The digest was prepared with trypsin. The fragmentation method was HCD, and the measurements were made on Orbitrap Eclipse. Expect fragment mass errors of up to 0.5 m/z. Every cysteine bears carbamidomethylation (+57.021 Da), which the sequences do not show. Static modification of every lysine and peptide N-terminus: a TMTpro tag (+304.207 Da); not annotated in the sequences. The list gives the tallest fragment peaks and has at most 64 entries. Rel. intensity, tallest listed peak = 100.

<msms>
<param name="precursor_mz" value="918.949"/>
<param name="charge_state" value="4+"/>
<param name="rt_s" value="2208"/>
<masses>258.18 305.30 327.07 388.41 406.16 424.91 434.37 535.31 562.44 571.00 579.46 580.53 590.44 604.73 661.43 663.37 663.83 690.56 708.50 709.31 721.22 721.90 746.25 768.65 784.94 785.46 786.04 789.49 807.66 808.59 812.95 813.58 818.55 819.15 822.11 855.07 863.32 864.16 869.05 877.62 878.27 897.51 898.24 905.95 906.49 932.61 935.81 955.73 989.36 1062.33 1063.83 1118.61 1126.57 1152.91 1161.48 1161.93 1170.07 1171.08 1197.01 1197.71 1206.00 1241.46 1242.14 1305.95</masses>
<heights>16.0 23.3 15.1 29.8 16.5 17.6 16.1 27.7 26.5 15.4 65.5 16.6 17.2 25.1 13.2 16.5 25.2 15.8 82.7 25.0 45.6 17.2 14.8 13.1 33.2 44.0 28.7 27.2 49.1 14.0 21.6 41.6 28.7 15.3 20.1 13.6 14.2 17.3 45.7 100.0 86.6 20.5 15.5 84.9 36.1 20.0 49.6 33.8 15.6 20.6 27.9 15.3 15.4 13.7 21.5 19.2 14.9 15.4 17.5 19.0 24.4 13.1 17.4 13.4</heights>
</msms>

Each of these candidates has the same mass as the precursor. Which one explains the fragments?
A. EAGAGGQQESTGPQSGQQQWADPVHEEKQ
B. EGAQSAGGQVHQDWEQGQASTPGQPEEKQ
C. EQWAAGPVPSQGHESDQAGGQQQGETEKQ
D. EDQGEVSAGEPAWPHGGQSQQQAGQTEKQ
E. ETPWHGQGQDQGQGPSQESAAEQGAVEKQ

The answer is E. Matches (b and y ions) = 8 for A, 12 for B, 8 for C, 7 for D and 24 for E.

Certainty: 0.99
Annotated peaks:
  877.62 b13^2+
  905.95 b14^2+
  708.50 y3
  579.46 y2
  935.81 y6
  807.66 y4
  721.22 b10^2+
  813.58 b12^2+
  955.73 b5
  784.94 b11^2+
  818.55 b4
  1063.83 y7
  535.31 b2
  789.49 y4-H2O
  709.31 y3 M+1
  1206.00 b20^2+
  1062.33 b17^2+
  1197.71 b8
  580.53 y2 M+1
  663.37 b9^2+
  434.37 b1
  690.56 y3-H2O
  571.00 b7^2+
  1126.57 b18^2+
  1170.07 b19^2+
  808.59 y4 M+1
  1305.95 b22^2+
  1241.46 b21^2+